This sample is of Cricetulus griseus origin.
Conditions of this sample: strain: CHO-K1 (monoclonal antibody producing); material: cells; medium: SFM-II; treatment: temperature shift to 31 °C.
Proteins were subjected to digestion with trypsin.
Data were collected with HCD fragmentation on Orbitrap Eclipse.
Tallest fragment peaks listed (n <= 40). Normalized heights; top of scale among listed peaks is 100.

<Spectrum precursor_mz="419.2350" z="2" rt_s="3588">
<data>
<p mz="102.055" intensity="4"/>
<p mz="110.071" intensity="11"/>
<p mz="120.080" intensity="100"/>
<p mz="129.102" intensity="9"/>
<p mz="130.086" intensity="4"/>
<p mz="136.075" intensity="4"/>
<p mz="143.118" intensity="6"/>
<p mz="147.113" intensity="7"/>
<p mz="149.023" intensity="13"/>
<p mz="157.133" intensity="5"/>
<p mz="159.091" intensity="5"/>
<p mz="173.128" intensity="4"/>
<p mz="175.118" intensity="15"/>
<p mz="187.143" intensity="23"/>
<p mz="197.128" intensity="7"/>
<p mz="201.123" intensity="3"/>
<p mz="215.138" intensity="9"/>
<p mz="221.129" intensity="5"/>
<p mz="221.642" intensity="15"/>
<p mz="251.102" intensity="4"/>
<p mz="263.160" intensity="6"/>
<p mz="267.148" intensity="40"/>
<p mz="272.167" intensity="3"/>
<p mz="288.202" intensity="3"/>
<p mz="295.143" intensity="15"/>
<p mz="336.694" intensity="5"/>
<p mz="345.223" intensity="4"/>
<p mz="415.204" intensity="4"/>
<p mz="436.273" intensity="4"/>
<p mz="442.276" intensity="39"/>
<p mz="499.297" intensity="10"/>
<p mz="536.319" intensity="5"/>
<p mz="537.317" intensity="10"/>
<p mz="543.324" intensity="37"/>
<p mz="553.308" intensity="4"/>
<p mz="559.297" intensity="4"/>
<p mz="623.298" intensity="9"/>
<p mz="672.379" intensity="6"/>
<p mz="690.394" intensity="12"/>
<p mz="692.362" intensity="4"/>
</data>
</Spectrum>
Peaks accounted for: 175.118 [y_1]; 345.223 [y_3]; 442.276 [y_4]; 221.642 [y_4++]; 543.324 [y_5]; 272.167 [y_5++]; 690.394 [y_6]; 295.143 [b_2]; 263.160 [y_5-H2O++]; 672.379 [y_6-H2O]; 336.694 [y_6-H2O++]; 267.148 [a_2]; 120.080 [immonium F]
First choice: FFTPAVR
Confidence: firm
Mods: none; Theoretical neutral mass: 836.4545 Da; Error: +1.2 ppm; Bonds covered: 5 of 6; Protein: Ribonuclease H2 subunit C isoform X1 (Rnaseh2c, A0A9J7JDW6); Position in protein: 47-53; Neutral mass: 836.455 Da; Order taken from the database: A5-V6